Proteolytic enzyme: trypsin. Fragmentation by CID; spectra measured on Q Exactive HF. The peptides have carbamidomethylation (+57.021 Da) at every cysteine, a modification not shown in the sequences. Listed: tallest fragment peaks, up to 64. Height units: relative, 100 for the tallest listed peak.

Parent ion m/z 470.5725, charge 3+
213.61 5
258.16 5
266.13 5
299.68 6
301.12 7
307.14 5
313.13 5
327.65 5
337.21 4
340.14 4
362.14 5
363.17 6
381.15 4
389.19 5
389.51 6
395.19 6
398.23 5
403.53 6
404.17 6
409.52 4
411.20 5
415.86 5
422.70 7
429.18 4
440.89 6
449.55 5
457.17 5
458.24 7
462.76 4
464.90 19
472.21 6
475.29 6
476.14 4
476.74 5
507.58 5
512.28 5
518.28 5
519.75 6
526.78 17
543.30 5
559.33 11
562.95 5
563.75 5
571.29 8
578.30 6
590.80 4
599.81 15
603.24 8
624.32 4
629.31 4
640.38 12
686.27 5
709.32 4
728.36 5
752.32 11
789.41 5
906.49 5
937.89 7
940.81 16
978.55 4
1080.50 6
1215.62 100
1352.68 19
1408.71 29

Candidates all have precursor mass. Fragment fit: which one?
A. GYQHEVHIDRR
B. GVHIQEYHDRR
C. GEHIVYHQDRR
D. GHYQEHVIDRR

D, GHYQEHVIDRR.

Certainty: almost certain, 99%
Ions assigned: [(559.33, "y(4)"), (398.23, "y(6)++"), (462.76, "y(7)++"), (526.78, "y(8)++"), (1215.62, "y(9)"), (1352.68, "y(10)"), (752.32, "b(6)"), (640.38, "y(5)-H2O"), (906.49, "y(7)-H2O"), (518.28, "y(8)-NH3++"), (599.81, "y(9)-NH3++"), (340.14, "b(3)-H2O"), (464.90, "parent-NH3+++")]